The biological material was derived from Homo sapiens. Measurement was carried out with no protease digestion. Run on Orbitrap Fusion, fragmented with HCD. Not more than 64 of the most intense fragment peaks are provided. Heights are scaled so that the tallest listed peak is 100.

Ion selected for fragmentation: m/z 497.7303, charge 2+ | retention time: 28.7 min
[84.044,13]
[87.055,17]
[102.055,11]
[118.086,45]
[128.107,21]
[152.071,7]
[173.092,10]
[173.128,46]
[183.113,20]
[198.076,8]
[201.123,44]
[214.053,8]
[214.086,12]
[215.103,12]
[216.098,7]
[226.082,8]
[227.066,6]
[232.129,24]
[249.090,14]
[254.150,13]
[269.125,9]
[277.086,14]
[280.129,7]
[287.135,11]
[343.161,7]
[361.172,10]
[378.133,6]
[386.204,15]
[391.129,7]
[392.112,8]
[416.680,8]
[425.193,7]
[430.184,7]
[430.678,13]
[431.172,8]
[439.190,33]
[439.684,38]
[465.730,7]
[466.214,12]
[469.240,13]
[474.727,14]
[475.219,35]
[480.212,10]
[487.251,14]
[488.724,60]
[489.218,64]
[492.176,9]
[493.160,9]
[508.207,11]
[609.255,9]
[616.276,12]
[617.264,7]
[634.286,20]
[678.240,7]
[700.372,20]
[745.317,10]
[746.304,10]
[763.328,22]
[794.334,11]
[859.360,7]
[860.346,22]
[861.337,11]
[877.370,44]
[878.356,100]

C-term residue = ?
Valine, i.e. V.

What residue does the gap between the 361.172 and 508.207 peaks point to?
Gap 147.035: methionine (M) with oxidation, residue mass 147.035.

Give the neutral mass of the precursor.
Subtract 1.00728 from the m/z and multiply the result by 2: 993.446 Da.

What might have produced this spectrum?
VTANTM(ox)ENV - confident

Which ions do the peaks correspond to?
- 118.086: y1
- 232.129: y2
- 361.172: y3
- 508.207: y4
- 609.255: y5
- 794.334: y7
- 201.123: b2
- 386.204: b4
- 487.251: b5
- 634.286: b6
- 763.328: b7
- 877.370: b8
- 215.103: y2-NH3
- 343.161: y3-H2O
- 878.356: y8-NH3
- 183.113: b2-H2O
- 254.150: b3-H2O
- 469.240: b5-H2O
- 616.276: b6-H2O
- 617.264: b6-NH3
- 745.317: b7-H2O
- 746.304: b7-NH3
- 859.360: b8-H2O
- 860.346: b8-NH3
- 173.128: a2
- 465.730: precursor-CH4SO++
- 488.724: precursor-H2O++
- 489.218: precursor-NH3++
- 173.092: TA internal
- 216.098: NT internal
- 249.090: TM(ox) internal
- 269.125: TAN-H2O internal
- 277.086: M(ox)E internal
- 287.135: TAN internal
- 378.133: TM(ox)E internal
- 391.129: M(ox)EN internal
- 492.176: NTM(ox)E internal
- 84.044: immonium E-H2O
- 87.055: immonium N
- 102.055: immonium E

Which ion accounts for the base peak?
The peak at m/z 878.356 is the ion y8-NH3, which here means the last 8 residues (TANTMENV), charge 1+ after loss of ammonia.